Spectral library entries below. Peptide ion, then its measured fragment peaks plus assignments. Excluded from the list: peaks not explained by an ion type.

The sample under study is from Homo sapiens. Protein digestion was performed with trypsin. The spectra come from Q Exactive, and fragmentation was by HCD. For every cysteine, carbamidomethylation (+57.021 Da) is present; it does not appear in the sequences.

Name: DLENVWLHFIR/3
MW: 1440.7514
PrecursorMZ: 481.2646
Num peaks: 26
102.056 58 E immonium
110.072 49 H immonium
159.094 169 W immonium
175.121 93 y1
186.126 91 internal-NV-CO
201.126 999 a2
214.123 34 internal-NV
226.084 71 internal-EN-H2O
229.122 151 b2
244.095 166 internal-EN
286.158 37 internal-VW
286.671 73 y4(2+)
288.207 43 y2
427.741 47 y6-NH3(2+)
435.274 123 y3
436.258 106 y6(2+)
485.793 42 y7(2+)
534.298 23 y8-NH3(2+)
542.820 46 y8(2+)
572.337 282 y4
598.337 97 y9-H2O(2+)
598.816 74 y9-NH3(2+)
607.329 41 y9(2+)
685.424 249 y5
871.505 295 y6
970.558 46 y7
Posterior probability: 99%

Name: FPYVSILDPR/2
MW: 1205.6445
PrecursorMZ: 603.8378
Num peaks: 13
86.098 433 L/I immonium
120.082 190 F immonium
136.077 232 Y immonium
175.121 110 y1
217.136 96 a2
245.131 87 b2
272.175 999 y2
360.194 58 internal-PYV
408.197 78 b3
479.269 56 a4
507.265 41 b4
700.400 79 y6
962.537 76 y8
Posterior probability: 98%

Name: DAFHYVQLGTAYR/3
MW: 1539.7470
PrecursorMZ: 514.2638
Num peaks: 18
110.073 417 H immonium
120.082 999 F immonium
136.077 423 Y immonium
159.079 249 a2
175.121 537 y1
187.072 126 b2
275.148 107 y5-H2O(2+)
338.186 105 y2
409.221 114 y3
471.206 202 b4
510.274 262 y4
549.284 258 y5-H2O
567.298 615 y5
634.274 296 b5
662.370 188 y6-H2O
680.374 285 y6
733.337 336 b6
861.390 187 b7
Posterior probability: 99%